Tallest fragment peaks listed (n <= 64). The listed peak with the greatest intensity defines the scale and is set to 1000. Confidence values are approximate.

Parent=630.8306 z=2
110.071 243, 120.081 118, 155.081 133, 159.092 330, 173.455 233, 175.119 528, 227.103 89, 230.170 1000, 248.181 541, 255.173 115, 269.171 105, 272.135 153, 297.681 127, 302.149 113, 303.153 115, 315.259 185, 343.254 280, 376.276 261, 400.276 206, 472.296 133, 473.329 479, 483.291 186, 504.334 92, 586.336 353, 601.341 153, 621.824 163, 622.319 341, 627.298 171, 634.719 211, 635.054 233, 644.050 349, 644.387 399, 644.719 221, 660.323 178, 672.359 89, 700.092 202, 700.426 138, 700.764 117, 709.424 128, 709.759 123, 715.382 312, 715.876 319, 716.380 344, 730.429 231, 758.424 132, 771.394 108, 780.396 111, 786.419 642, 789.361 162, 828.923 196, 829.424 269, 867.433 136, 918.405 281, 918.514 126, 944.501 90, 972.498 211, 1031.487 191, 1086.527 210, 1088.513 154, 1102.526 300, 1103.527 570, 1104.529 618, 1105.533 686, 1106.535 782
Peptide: (tmt)-LEENAWNR 99%
Formula: C52[13C]4H86N15[15N]O17; Calculated mass: 1259.6461 Da; Error: +0.4 ppm; Backbone bonds with an ion: 7 of 7; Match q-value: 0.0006; Protein: Ciliary microtubule-associated protein 2 (CIMAP2, Q3ZCV2)
Identified fragments:
y1	175.119
y5	660.323
y6	789.361
y7	918.405
b1	343.254
b2	472.296
b3	601.341
b4	715.382
b5	786.419
b6	972.498
y2-NH3	272.135
a1	315.259
a5	758.424
a6	944.501
p-H2O^2	621.824
p-NH3^2	622.319
imm(W)	159.092
whole tag	230.170

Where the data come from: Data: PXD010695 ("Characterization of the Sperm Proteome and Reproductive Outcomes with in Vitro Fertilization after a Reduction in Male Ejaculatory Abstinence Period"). The sample is from Homo sapiens. The sample: material: sperm from semen; clinical group: normal. Proteins were digested with trypsin. The peptide ions were fragmented by HCD; the mass spectrometer was Orbitrap Fusion.